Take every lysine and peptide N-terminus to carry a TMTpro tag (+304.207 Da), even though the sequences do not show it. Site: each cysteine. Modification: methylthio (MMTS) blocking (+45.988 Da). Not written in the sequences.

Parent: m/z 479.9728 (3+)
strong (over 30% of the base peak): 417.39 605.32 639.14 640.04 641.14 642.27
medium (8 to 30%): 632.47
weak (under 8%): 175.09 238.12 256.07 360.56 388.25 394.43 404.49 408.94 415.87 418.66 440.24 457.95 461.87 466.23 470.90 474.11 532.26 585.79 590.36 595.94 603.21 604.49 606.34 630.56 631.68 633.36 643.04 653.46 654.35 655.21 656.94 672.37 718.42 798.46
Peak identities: 417.39 -> y4^2, 605.32 -> b3 +GQD, 718.42 -> b4 +L, 632.47 -> b6^2 +LK, 590.36 -> y2-17, 474.11 -> precursor-18^3, 606.34 -> b3 M+1
Sequences that fit:
  GQDLLKR [80%]

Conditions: Material from Homo sapiens was analysed. Proteins were subjected to digestion with trypsin. Mass spectrometer: Orbitrap Fusion Lumos. Fragmentation method: CID. Fragment m/z values are accurate only to about 0.5.